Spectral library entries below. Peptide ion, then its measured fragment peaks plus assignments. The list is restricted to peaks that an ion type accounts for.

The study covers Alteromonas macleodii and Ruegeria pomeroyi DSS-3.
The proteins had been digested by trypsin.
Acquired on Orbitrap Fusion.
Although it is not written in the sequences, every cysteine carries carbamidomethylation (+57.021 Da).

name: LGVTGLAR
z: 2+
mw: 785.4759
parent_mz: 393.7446
mzs: [157.108,157.133,158.092,159.077,171.113,173.128,175.119,183.113,185.128,201.123,229.129,240.133,246.155,258.144,270.181,328.197,342.213,359.236,416.261,499.292,500.277,517.309,616.374,655.387,673.397]
intensities: [2,21,10,2,26,11,44,7,8,12,13,5,9,5,6,5,2,5,50,3,6,100,25,6,93]
label: ["y1-H2O","internal-LA-CO","y1-NH3","internal-TG","b2","internal-VT-CO","y1","internal-VT-H2O","internal-LA","internal-VT","y2-NH3","internal-GVT-H2O","y2","internal-GVT","b3","y7-H2O++","y3-NH3","y3","y4","y5-H2O","y5-NH3","y5","y6","y7-H2O","y7"]
Certainty: almost certain, 99%

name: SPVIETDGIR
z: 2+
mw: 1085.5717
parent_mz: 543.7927
mzs: [157.097,158.090,169.133,171.112,175.119,185.092,185.165,197.128,213.160,215.138,243.133,256.165,266.149,284.160,288.202,328.198,345.224,369.249,397.245,443.223,460.251,500.277,526.289,561.298,672.329,690.340,785.415,786.400,803.424,902.492]
intensities: [44,4,37,6,23,52,10,17,4,4,5,2,11,47,14,3,58,5,5,2,5,9,2,35,9,78,3,2,100,46]
label: ["a2","y1-NH3","internal-PV-CO","internal-GI","y1","b2","internal-VI-CO","internal-PV","internal-VI","internal-IE-CO","internal-IE","a3","b3-H2O","b3","y2","y3-NH3","y3","a4","b4","y4-NH3","y4","y9++","b5","y5","y6-H2O","y6","y7-H2O","y7-NH3","y7","y8"]
Certainty: almost certain, 99%

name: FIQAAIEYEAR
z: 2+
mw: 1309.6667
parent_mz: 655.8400
mzs: [157.133,158.092,172.107,173.092,175.119,183.076,185.128,200.103,201.086,215.138,225.123,229.131,233.165,242.149,243.133,246.156,256.164,261.159,271.140,293.112,313.186,375.197,389.218,460.254,516.759,531.291,538.263,649.296,667.304,780.387,851.425,922.461,1032.511,1033.500,1050.519]
intensities: [7,5,8,2,24,2,5,16,2,2,2,2,100,10,2,37,2,23,13,3,3,8,22,7,29,4,34,6,49,47,62,80,8,23,68]
label: ["internal-AI-CO","y1-NH3","internal-QA-CO","internal-EA-CO","y1","internal-EA-H2O","internal-AI","internal-QA","internal-EA","internal-IE-CO","internal-IE-H2O","y2-NH3","a2","internal-IQ","internal-IE","y2","internal-AAI","b2","internal-QAA","internal-EY","internal-IQA","y3","b3","b4","y9-H2O++","b5","y4","y5-H2O","y5","y6","y7","y8","y9-H2O","y9-NH3","y9"]
Certainty: almost certain, 99%